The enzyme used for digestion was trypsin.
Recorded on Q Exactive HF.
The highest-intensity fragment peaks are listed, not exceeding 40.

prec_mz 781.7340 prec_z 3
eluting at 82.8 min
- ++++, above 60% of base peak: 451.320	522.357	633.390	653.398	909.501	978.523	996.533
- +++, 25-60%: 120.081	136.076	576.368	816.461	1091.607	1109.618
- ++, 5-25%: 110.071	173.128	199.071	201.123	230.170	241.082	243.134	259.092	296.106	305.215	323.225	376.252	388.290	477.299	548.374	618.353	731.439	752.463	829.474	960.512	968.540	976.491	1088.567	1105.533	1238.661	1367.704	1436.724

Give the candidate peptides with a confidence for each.
1) (+304.21)-ATVGFESLEEC(+57.02)YMAK(+304.21) 99%

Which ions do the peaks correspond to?
- b7-18, 978.523
- y2, 522.357
- y1, 451.320
- b4, 633.390
- b7, 996.533
- b6, 909.501
- y3, 653.398
- Imm-F, 120.081
- b3, 576.368
- y4, 816.461
- Imm-Y, 136.076
- b8-18, 1091.607
- b8, 1109.618
- b9, 1238.661
- y5, 976.491
- b2, 477.299
- whole tag, 305.215
- b10, 1367.704
- b1, 376.252
- y6, 1105.533
- int(EE), 259.092
- int(LE), 243.134
- int(TV-28), 173.128
- int(TV), 201.123
- int(EE-18), 241.082
- a7, 968.540
- a3, 548.374

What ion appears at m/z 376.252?
Peak at m/z 376.252, assigned b1: the first residue (A), charge 1+.

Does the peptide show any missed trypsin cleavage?
Missed cleavages: none.

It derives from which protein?
Dihydrolipoyllysine-residue acetyltransferase component of pyruvate dehydrogenase complex, mitochondrial (Dlat, P08461), residues 124 to 138.